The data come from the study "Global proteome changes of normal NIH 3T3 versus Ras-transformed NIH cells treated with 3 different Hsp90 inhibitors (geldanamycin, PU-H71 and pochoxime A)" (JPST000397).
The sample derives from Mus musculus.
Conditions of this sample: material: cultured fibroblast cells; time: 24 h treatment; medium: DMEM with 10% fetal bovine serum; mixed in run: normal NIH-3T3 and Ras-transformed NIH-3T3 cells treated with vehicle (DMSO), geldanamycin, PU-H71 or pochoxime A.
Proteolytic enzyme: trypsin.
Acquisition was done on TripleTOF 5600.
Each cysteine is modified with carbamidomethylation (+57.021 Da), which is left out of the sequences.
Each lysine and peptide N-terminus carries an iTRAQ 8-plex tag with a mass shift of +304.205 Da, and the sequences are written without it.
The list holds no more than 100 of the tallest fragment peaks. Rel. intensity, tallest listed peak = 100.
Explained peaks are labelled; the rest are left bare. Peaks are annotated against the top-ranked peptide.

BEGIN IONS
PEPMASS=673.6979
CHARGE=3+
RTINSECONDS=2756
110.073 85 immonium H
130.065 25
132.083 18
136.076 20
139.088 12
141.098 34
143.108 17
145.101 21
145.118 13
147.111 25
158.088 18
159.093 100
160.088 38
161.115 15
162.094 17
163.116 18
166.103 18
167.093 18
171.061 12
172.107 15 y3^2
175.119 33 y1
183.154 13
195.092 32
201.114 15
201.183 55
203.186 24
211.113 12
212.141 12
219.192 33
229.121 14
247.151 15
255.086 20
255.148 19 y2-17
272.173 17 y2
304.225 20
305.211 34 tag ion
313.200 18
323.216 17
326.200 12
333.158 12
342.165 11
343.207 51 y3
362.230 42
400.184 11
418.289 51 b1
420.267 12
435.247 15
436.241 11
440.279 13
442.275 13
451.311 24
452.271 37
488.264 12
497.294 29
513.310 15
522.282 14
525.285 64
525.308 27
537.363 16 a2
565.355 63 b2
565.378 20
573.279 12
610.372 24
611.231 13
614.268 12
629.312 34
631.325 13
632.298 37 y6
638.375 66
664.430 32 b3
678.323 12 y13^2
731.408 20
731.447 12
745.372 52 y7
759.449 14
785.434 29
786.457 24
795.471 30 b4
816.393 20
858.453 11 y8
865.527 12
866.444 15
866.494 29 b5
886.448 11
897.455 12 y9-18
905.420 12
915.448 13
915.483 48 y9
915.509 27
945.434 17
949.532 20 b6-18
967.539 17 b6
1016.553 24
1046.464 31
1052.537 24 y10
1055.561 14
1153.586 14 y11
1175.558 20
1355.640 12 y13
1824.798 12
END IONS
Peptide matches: {"IFVMATHGLLSSDAPR": "99%"}
Chemical formula: C83[13C]7H147N24[15N]O25S
Precursor error: -10.2 ppm
Backbone bonds with an ion: 13 of 15
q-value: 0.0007
From protein: Phosphoribosyl pyrophosphate synthase-associated protein 2 (Prpsap2, Q8R574)
Organism: Mus musculus
Measured neutral mass: 2018.072 Da
Residues whose order the peaks leave open: S11-D13